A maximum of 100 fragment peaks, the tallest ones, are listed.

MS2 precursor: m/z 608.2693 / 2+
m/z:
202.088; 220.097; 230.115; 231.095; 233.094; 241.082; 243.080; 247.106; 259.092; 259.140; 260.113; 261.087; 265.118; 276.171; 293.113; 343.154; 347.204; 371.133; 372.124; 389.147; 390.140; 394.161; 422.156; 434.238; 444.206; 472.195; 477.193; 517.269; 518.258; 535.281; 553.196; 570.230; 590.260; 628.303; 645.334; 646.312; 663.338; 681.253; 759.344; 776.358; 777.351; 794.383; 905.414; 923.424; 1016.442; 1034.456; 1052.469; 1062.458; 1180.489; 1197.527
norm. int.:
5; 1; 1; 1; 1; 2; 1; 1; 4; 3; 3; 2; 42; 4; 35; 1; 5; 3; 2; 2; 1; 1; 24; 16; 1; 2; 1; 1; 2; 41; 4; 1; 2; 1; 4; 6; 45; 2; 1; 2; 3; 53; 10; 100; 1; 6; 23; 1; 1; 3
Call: YEEMQTSATR
Confidence: almost certain, 99%
Backbone bonds with an ion: 8 of 9 | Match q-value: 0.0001 | Measured neutral mass: 1214.524 Da | Order not shown by the fragments: T9-R10
Peak annotations:
276.171  y2
347.204  y3
434.238  y4
535.281  y5
663.338  y6
794.383  y7
923.424  y8
1052.469  y9
293.113  b2
422.156  b3
553.196  b4
681.253  b5
259.140  y2-NH3
517.269  y5-H2O
518.258  y5-NH3
645.334  y6-H2O
646.312  y6-NH3
777.351  y7-NH3
905.414  y8-H2O
1034.456  y9-H2O
265.118  a2
394.161  a3
230.115  int. QT
231.095  int. EE-CO
241.082  int. EE-H2O
259.092  int. EE
389.147  int. EMQ

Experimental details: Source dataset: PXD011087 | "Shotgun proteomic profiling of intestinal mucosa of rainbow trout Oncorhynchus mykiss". The sample was obtained from Oncorhynchus mykiss. Conditions of this sample: material: posterior intestinal mucosa; treatment: mock exposure (sterile tryptic soya broth); time: 3 days post exposure; extract: FASP tryptic digest. The digestion used trypsin. Spectra were acquired on TripleTOF 5600.